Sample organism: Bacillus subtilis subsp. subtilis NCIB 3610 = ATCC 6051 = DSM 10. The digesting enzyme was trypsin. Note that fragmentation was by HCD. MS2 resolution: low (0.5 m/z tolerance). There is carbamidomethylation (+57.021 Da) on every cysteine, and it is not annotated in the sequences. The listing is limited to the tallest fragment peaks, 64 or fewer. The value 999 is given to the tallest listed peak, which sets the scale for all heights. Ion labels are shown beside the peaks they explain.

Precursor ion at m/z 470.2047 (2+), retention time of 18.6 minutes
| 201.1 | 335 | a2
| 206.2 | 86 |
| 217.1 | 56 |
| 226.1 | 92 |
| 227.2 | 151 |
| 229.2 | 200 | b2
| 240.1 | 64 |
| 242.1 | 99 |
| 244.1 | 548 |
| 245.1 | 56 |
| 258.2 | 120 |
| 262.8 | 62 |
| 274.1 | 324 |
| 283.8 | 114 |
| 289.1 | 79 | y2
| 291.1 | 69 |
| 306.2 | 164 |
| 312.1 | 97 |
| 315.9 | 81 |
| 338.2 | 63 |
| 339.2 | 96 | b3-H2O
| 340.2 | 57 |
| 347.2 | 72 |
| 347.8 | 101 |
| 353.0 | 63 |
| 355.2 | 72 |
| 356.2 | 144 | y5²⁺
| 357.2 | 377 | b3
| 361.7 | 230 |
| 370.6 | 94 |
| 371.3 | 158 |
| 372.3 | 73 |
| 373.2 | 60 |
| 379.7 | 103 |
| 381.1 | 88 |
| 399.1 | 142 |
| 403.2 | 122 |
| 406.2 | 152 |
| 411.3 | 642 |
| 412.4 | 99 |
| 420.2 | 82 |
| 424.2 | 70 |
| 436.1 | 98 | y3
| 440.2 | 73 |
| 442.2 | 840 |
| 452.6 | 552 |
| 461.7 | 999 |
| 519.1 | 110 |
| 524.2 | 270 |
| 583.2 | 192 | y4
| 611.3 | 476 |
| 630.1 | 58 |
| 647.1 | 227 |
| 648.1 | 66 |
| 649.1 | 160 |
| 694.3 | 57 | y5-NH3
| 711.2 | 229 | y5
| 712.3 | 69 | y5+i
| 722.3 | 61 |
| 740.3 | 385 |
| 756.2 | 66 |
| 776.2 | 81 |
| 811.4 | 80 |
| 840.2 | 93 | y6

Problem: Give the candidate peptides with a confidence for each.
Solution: VEQM(ox)M(ox)NR 98%

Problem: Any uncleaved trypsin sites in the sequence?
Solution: No site was missed.